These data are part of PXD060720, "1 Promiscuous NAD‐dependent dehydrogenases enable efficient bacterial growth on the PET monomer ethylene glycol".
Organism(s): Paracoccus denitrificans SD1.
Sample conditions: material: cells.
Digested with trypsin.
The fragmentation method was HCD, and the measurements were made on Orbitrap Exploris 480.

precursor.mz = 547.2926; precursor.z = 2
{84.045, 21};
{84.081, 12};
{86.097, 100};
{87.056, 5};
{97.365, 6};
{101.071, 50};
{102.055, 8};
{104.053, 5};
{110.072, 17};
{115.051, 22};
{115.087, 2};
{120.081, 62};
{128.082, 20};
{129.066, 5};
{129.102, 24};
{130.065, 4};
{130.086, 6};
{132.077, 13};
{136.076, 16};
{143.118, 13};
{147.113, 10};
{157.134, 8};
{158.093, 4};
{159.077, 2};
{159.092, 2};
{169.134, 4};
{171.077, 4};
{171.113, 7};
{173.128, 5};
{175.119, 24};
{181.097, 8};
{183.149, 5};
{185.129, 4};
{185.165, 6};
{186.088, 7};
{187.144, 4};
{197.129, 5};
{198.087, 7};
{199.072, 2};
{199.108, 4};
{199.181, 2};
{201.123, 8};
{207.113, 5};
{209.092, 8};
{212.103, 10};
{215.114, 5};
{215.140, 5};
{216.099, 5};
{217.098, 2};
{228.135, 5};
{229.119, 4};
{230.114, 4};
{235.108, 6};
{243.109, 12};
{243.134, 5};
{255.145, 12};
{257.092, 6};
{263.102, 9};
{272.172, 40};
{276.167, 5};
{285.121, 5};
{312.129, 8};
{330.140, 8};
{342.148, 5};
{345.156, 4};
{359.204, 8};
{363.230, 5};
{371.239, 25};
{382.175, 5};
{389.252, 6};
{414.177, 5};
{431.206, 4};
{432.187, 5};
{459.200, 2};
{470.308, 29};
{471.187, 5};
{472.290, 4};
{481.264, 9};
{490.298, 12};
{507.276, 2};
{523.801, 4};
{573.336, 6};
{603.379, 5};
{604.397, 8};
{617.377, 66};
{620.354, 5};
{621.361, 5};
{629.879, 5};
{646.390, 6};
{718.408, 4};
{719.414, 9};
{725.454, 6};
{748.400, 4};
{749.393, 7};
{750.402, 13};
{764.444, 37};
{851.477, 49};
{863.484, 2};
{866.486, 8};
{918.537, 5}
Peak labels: 175.119 y1 +R, 272.172 y2 +P, 371.239 y3 +V, 470.308 y4 +V, 617.377 y5 +F, 764.444 y6 +F, 851.477 y7 +S, 115.051 b2 +GG, 243.109 b3 +Q, 330.140 b4 +S, 158.093 y1-17, 255.145 y2-17, 481.264 y8-18^2+, 312.129 b4-18, 459.200 b5-18, 87.056 a2, 215.114 a3, 382.175 internal SFF, 84.045 Imm-Q-17, 101.071 Imm-Q, 120.081 Imm-F
Proposed sequence: GGQSFFVVPR, very high, 99%
Modified residues: none; Formula: C51H76N14O13; Precursor error: -0.9 ppm; Backbone bonds with an ion: 8 of 9; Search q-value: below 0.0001; Protein's organism: Paracoccus denitrificans; Stretches of unproven order: none